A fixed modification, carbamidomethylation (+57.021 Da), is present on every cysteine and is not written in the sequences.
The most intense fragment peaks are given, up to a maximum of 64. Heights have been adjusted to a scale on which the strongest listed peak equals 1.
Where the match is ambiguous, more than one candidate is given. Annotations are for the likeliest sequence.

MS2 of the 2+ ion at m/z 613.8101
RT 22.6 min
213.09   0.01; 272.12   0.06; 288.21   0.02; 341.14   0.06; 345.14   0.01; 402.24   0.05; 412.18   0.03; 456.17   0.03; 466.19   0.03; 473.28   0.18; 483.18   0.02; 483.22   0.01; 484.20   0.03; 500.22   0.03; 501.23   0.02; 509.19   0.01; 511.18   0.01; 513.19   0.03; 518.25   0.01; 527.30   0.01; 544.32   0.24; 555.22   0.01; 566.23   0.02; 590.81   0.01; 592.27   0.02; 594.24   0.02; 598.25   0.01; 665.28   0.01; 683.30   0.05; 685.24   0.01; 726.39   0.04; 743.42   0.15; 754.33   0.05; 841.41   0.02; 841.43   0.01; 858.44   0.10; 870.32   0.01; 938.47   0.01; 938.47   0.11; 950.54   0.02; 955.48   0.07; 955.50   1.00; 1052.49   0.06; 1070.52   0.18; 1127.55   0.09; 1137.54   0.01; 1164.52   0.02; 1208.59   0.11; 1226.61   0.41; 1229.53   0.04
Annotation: 213.09 int. DP | 272.12 b3 | 288.21 y2 | 341.14 int. PDQ | 402.24 y3 | 412.18 int. PDQA | 456.17 int. DPDQ | 466.19 b5-H2O | 473.28 y4 | 483.22 int. PDQAA | 484.20 b5 | 527.30 y5-NH3 | 544.32 y5 | 665.28 b7-H2O | 683.30 b7 | 726.39 y7-NH3 | 743.42 y7 | 754.33 b8 | 841.41 y8-NH3 | 858.44 y8 | 938.47 y9-NH3 | 955.50 y9 | 1052.49 b11 | 1070.52 y10 | 1127.55 y11 | 1226.61 prec
Peptide candidates:
1) VGDPDQAAANLR (99%)
Molecular formula: C50H83N17O19
Precursor mass error: +0.4 ppm
Cleavages seen: 10 of 11
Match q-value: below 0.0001
Source protein: TIGR02594 family protein (CCNA_03348, A0A0H3CBC8)
Residues: 103-114
Taxon: Caulobacter vibrioides
Precursor neutral mass: 1225.606 Da
Stretches of unproven order: Q6-A7

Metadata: Sample origin: Caulobacter vibrioides NA1000. Experimental condition: strain: NA1000; material: whole cells. Digestion protease: trypsin. Spectra were acquired on timsTOF Pro.